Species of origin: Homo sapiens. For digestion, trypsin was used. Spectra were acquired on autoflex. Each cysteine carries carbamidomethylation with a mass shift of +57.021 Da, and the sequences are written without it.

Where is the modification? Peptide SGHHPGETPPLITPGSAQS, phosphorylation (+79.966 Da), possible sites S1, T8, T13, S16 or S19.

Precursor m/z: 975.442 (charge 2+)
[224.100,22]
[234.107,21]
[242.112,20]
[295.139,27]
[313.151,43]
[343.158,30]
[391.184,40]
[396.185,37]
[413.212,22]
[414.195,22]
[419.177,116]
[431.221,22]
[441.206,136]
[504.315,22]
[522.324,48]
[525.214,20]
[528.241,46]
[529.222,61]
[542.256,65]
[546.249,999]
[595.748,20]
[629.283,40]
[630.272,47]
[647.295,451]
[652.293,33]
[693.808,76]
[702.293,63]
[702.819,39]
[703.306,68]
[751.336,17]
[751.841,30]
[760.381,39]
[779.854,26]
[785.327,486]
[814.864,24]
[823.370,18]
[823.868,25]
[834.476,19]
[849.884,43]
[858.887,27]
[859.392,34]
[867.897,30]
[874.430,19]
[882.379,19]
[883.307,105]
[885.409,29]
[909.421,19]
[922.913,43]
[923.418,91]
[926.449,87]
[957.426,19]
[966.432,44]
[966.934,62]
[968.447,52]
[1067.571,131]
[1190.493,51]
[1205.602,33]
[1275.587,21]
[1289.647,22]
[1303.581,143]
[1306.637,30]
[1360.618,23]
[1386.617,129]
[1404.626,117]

What is seen for y7 at 647.295, y11 at 1067.571 and b12 at 1303.581 fits T8 and does not fit T13. There is a fit between b4 at 419.177 and b7 at 702.293 and T8, and none between b4 at 419.177 and b7 at 702.293 and S1. The ions y6 at 546.249, y7 at 647.295 and b12 at 1303.581 fit T8 and not S16. The location is T8: SGHHPGET[Phospho]PPLITPGSAQS.

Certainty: 99%
Labelled peaks: 224.100 internal PGS-H2O, 234.107 y2, 242.112 internal PGS, 313.151 internal PGSA, 343.158 internal TPGS, 391.184 a4, 419.177 b4, 441.206 internal PGSAQ, 522.324 internal PPLIT, 528.241 y6-H2O, 529.222 y6-NH3, 546.249 y6, 595.748 b11^2, 629.283 y7-H2O, 630.272 y7-NH3, 647.295 y7, 652.293 b12^2, 693.808 b13-H2O^2, 702.293 b7, 702.819 b13^2, 751.336 b14^2, 751.841 b14^2+i, 760.381 y8, 779.854 b15^2, 785.327 b8-H3PO4, 823.370 b16^2, 823.868 b16^2+i, 849.884 b17-H2O^2, 858.887 b17^2, 859.392 b17^2+i, 882.379 b9-H3PO4, 883.307 b8, 922.913 b18^2, 923.418 y18-NH3^2, 926.449 prec-H3PO4^2, 966.432 prec-H2O^2, 966.934 prec-NH3^2, 1067.571 y11, 1190.493 b11, 1205.602 b12-H3PO4, 1275.587 a12, 1303.581 b12, 1306.637 b13-H3PO4, 1386.617 b13-H2O, 1404.626 b13